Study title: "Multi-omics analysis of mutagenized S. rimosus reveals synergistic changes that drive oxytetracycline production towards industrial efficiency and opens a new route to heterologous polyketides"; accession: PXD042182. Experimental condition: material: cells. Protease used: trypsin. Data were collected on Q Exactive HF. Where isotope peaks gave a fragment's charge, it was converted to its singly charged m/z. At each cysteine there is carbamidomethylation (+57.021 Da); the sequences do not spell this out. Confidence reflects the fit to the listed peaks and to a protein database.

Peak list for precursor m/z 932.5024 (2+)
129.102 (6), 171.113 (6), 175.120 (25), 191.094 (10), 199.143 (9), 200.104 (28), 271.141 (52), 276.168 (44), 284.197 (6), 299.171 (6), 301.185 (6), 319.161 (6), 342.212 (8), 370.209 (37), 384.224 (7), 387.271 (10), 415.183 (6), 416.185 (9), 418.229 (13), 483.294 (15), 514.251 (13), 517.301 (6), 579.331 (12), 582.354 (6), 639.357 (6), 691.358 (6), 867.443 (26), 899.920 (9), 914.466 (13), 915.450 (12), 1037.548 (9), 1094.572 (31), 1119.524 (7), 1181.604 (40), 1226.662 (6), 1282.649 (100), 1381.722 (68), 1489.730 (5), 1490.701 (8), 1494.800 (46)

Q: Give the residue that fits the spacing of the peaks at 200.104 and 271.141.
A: The difference is 71.037, which corresponds to alanine (A), residue mass 71.037.

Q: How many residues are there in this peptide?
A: It has 19 residues.

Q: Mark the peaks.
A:
y1: 175.120
y3: 387.271
y5: 639.357
y8: 867.443
y10: 1037.548
y11: 1094.572
y12: 1181.604
y13: 1282.649
y14: 1381.722
y14²⁺: 691.358
y15: 1494.800
b2: 200.104
b3: 271.141
b4: 370.209
b5: 483.294
b6: 582.354
a4: 342.212
internal AV: 171.113
internal AVI: 284.197
internal QAV: 299.171

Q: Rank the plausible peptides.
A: AQAVIVTSGGIGGNHDLVR
Estimated confidence: confident

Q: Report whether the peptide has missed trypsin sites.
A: Zero missed sites.

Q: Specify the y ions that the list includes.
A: y1, y3, y5, y8, y10, y11, y12, y13, y14 and y15.

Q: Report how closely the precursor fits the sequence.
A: The m/z calculates to 932.5054, so the error is -3.2 ppm.